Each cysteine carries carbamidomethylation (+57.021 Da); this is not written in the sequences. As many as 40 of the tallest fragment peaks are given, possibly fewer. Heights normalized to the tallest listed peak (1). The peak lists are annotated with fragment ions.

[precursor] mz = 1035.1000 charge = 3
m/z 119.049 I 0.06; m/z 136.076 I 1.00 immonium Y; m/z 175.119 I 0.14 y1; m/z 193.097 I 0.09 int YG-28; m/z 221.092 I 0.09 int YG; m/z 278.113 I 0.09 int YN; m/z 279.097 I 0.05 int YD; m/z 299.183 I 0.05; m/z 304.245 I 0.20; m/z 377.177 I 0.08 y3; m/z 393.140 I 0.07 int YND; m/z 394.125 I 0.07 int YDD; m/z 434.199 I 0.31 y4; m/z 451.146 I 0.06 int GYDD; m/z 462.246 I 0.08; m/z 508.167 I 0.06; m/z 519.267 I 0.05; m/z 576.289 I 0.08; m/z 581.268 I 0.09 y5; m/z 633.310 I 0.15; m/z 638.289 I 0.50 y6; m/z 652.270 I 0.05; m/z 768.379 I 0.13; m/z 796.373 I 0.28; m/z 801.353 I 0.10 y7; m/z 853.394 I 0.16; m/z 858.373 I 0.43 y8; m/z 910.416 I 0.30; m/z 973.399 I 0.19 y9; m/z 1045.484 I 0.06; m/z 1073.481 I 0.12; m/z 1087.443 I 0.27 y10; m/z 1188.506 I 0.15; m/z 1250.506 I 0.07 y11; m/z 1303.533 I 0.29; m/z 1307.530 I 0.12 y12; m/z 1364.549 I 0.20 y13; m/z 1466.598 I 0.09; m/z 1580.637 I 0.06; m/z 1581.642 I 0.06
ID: MRRGAYGGGYGGYDDYGGYNDGYGFGSDR
Confidence: probable
Competing matches: -
Modified residues: none; Formula: C134H179N39O46S; Monoisotopic mass: 3102.2587 Da; Mass error: +6.3 ppm; Intensity explained: 62%; Bond coverage: 12 of 28; Taxon: Homo sapiens; Precursor neutral mass: 3102.278 Da

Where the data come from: Biological source: Homo sapiens. Proteins were proteolysed with trypsin. The technique used to fragment the peptides was HCD.